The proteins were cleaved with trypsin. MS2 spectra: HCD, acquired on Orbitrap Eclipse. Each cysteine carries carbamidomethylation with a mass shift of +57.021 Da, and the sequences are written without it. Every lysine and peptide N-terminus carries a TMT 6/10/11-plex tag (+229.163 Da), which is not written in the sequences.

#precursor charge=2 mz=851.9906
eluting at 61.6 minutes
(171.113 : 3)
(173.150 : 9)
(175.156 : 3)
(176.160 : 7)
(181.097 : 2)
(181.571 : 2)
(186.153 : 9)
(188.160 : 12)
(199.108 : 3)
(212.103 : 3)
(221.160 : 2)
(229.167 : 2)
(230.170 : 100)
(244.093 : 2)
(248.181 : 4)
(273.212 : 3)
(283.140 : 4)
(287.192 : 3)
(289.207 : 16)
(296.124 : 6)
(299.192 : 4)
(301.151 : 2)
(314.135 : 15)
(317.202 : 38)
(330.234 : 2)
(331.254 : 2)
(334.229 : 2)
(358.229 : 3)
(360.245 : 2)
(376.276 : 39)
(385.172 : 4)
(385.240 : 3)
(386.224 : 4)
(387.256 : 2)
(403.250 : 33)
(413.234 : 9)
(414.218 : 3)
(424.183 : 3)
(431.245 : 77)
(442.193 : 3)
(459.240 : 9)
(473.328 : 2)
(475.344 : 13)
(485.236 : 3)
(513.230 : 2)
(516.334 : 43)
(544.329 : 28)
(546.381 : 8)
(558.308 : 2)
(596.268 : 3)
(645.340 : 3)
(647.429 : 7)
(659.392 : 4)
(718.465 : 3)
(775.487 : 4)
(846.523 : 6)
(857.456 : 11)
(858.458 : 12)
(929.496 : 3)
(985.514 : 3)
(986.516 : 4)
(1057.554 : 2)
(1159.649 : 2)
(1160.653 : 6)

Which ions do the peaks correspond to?
376.276	y1 +K
475.344	y2 +V
546.381	y3 +A
647.429	y4 +T
718.465	y5 +A
775.487	y6 +G
846.523	y7 +A
1159.649	y10 +PTD
317.202	b1 +S
431.245	b2 +N
544.329	b3 +L
857.456	b6 +PTD
985.514	b8 +AG
413.234	b2-H2O
414.218	b2-NH3
289.207	a1
403.250	a2
516.334	a3
171.113	int AV
181.097	int PT-H2O
199.108	int PT
244.093	int DAG
296.124	int PTD-H2O
301.151	int AGAT
314.135	int PTD
385.172	int PTDA
442.193	int PTDAG
513.230	int PTDAGA
230.170	cleaved tag
858.458	b6 isotope
986.516	b8 isotope

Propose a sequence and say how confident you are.
SNLPTDAGATAVK
P(correct): 0.99

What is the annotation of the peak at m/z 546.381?
The signal at m/z 546.381 corresponds to y3, namely the last 3 residues (AVK), charge 1+.